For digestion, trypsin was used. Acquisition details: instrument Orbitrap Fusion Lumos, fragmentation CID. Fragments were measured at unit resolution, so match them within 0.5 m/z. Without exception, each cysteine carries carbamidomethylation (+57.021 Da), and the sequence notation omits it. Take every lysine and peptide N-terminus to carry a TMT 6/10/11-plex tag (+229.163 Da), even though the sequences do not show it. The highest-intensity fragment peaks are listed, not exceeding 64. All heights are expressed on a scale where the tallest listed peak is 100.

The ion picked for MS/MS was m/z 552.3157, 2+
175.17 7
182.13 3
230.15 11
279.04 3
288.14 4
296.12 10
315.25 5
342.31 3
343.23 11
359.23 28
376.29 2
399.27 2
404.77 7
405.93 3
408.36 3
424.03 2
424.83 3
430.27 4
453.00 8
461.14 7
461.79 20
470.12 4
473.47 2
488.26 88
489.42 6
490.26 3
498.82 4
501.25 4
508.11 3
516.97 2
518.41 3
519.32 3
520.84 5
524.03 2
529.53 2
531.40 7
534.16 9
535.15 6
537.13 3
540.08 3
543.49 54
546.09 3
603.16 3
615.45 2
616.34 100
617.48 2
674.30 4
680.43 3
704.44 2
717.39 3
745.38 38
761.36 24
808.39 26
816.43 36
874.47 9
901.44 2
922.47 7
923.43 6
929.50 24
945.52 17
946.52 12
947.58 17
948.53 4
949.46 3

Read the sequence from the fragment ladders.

The precursor has m/z 552.3157 and charge 2+, which gives a neutral mass of 1102.617 Da.

y-ion series, C-terminus onward, starting at 19.018 (water plus a proton):
y1 175.17: +156.15 = R
y2 288.14: +112.97 = L/I
y3 359.23: +71.09 = A
y4 488.26: +129.03 = E
y? 674.30: +186.04 = perhaps W, or A + D, or E + G, or S + V (order unknown)
y? 761.36: +87.06 = S
From the final y ion to the whole peptide (MH+): 342.26 = L/I with the terminal +229.16

b ions, from the N-terminus, starting at a proton (1.007):
b1 343.23: +342.22 = L/I with the terminal +229.16
b2 430.27: +87.04 = S
b3 501.25: +70.98 = A
b4 616.34: +115.09 = D
b5 745.38: +129.04 = E
b6 816.43: +71.05 = A
b7 929.50: +113.07 = L/I
Whole peptide (MH+, less water) minus the last b ion: 156.11 = R

The spectrum matches LSADEALR, whose calculated mass is 1102.619 Da. The masses do not tell L from I, so that choice is not read from the ladders.

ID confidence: very high, 99%
Explained peaks: y1 175.17; y2 288.14; a1 315.25; b1 343.23; y3 359.23; b2 430.27; y4 488.26; y4 iso1 489.42; b3 501.25; prec-H2O 2+ 543.49; b4 616.34; b4 iso1 617.48; y6 674.30; a5 717.39; b5 745.38; y7 761.36; b6 816.43; b7 929.50